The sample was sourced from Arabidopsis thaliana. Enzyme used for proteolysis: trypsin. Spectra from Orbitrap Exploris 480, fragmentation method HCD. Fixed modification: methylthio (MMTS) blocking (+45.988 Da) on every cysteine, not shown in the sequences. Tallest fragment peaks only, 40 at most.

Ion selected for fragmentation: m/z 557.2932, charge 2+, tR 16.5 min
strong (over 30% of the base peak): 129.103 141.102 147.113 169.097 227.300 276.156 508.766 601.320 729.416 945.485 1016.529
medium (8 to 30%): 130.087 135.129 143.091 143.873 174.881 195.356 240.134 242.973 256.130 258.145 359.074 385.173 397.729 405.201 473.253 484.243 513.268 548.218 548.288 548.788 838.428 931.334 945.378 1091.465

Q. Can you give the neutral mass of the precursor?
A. 1112.572 Da, from (m/z − 1.00728) × 2.

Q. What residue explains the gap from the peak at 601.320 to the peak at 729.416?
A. For a gap of 128.096, the match is lysine (K), with residue mass 128.095.

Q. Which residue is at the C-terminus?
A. Lysine (K)

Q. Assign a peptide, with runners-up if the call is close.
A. PASEKPVEEK
Estimated confidence: 99%

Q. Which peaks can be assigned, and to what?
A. {"129.103": "y1-H2O", "130.087": "y1-NH3", "141.102": "a2", "147.113": "y1", "169.097": "b2", "256.130": "b3", "258.145": "y2-H2O", "276.156": "y2", "385.173": "b4", "405.201": "y3", "473.253": "y8(2+)", "484.243": "b9(2+)", "508.766": "y9(2+)", "513.268": "b5", "548.288": "precursor-H2O(2+)", "548.788": "precursor-H2O(2+) M+1", "601.320": "y5", "729.416": "y6", "838.428": "b8", "945.485": "y8", "1016.529": "y9"}

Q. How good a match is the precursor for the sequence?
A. Since the calculated m/z is 557.2930, the error works out to +0.4 ppm.